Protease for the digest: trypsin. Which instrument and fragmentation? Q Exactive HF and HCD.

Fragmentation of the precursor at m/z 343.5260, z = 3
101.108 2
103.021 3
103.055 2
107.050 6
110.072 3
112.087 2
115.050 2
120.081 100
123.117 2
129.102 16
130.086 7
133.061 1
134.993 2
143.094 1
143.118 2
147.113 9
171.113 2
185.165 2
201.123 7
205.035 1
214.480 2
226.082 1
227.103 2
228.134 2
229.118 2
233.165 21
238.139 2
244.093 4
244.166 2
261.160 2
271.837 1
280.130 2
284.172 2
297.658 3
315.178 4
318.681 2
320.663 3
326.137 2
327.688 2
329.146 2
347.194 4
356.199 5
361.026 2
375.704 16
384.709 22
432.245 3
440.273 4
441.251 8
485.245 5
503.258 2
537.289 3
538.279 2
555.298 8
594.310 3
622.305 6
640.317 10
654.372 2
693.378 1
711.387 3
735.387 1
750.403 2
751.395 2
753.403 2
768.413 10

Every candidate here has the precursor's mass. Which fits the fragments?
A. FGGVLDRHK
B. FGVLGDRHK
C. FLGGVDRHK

C
Counting the matched b and y ions gives 5 for A, 5 for B and 12 for C.

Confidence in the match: very high, 99%
Fragment assignments: imm. F (120.081); y7++ (384.709); a2 (233.165); y1-H2O (129.102); y7-H2O++ (375.704); y7 (768.413); y1 (147.113); y4 (555.298); y8++ (441.251); y1-NH3 (130.086); y6++ (356.199); y3 (440.273); y6-H2O++ (347.194); y8-H2O++ (432.245); imm. H (110.072); y4-H2O (537.289); y6 (711.387); y5-H2O++ (318.681); internal-LG (171.113); b2 (261.160); imm. K (101.108); y5 (654.372); imm. R-NH3 (112.087); internal-LGG (228.134); y7-H2O (750.403); y2 (284.172); internal-LG-CO (143.118); internal-GGVD (329.146); y5++ (327.688); internal-GG (115.050); y6-H2O (693.378)